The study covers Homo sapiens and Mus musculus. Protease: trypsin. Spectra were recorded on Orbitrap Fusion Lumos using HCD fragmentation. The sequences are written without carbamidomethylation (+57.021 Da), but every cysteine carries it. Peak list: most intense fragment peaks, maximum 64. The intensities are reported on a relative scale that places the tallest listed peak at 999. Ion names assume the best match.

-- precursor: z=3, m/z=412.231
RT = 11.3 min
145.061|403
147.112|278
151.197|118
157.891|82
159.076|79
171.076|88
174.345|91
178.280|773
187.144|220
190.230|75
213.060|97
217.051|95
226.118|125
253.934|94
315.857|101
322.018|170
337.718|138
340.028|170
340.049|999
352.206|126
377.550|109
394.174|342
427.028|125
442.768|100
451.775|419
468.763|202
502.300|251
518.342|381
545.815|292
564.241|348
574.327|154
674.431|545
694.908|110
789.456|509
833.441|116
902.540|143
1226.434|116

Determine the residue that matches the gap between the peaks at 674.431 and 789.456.
Observed 115.025, residue mass 115.027, matched to aspartate (D).

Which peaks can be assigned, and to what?
147.112: y1 +K
518.342: y4 +SRK
674.431: y6 +GV
337.718: y6++
789.456: y7 +D
902.540: y8 +L
451.775: y8++
502.300: y9++ +T
545.815: y10++ +S
574.327: y11++ +G
145.061: b2 +SG
442.768: y8-H2O++

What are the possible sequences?
SGSTLDGVSRKK, probability 99%

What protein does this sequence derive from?
Kanadaptin (SLC4A1AP, Q9BWU0, Homo sapiens), residues 491 to 502; number of other genes with the same peptide: 1.